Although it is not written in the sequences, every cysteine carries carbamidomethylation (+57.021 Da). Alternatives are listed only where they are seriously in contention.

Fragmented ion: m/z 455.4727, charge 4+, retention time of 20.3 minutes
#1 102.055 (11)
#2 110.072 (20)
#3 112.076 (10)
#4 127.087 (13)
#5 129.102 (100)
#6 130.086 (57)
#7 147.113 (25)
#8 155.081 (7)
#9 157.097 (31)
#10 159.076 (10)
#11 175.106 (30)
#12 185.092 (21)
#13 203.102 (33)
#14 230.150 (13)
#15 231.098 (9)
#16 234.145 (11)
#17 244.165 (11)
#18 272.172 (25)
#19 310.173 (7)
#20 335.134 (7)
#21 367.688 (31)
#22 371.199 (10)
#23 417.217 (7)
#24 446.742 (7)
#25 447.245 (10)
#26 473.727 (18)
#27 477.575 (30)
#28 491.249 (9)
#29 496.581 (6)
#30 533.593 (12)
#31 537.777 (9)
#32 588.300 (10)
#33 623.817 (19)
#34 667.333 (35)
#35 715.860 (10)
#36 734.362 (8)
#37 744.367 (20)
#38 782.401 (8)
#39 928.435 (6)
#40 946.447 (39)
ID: TTEGPSATKPDDKEQSK (99%)
Chemical formula: C74H123N21O32; Precursor mass error: -1.4 ppm; Bonds covered: 13 of 16; Source protein: Microtubule-associated protein 6 (Map6, Q7TSJ2); Protein positions: 541-557; Taxon: Mus musculus; Measured neutral mass: 1817.862 Da; Residues the ladder does not order: P10-D11, E14-Q15
Peak labels:
102.055  immonium E
127.087  internal GP-28
129.102  y1-18
130.086  y1-17
147.113  y1
155.081  internal GP
159.076  internal SA
175.106  a2
185.092  b2-18
203.102  b2
230.150  internal TK
231.098  internal TE
234.145  y2
310.173  y5^2+
367.688  y6^2+
473.727  y8^2+
477.575  y13^3+
491.249  y4
496.581  y14^3+
537.777  y9^2+
588.300  y10^2+
623.817  y11^2+
667.333  y12^2+
715.860  y13^2+
734.362  y6
744.367  y14^2+
928.435  y8-18
946.447  y8

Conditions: Origin (species): Mus musculus. Conditions of this sample: genotype: wild type; material: forebrain; extract: integral membrane fraction (carbonate-extracted); time: adult. Cleaved with trypsin.